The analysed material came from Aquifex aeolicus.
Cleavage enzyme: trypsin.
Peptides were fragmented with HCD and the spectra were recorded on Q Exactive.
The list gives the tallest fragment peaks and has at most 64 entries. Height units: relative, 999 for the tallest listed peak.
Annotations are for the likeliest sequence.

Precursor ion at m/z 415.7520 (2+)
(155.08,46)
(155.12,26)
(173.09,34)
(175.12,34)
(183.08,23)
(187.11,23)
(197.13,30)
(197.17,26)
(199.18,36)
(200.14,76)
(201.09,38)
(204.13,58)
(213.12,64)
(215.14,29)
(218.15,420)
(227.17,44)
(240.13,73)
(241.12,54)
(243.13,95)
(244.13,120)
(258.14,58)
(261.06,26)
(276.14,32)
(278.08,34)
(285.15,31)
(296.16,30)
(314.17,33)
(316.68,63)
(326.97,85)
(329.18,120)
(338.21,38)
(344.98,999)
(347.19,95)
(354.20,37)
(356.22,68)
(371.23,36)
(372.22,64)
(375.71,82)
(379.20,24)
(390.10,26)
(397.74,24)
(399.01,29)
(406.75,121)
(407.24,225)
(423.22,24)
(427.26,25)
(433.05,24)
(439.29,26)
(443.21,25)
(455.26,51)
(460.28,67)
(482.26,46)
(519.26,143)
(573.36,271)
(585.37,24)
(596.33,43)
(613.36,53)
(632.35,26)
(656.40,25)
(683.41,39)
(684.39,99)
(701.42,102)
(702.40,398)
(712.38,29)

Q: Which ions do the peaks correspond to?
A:
y2: 218.15
y3: 347.19
y4: 460.28
y5: 573.36
y6: 702.40
b2: 258.14
b3: 371.23
b5: 613.36
b6: 684.39
y2-H2O: 200.14
y3-H2O: 329.18
b2-H2O: 240.13
b2-NH3: 241.12
b3-NH3: 354.20
b5-NH3: 596.33
a5: 585.37
a6: 656.40
parent-H2O++: 406.75
parent-NH3++: 407.24
internal EA-CO: 173.09
internal EA-H2O: 183.08
internal LI-CO: 199.18
internal EA: 201.09
internal EL-CO: 215.14
internal LI: 227.17
internal EL: 243.13
internal IEA-H2O: 296.16
internal IEA: 314.17
internal ELI-H2O: 338.21
internal ELI: 356.22
internal LIEA: 427.26

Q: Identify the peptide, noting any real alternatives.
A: KELIEAK
P(correct): 99%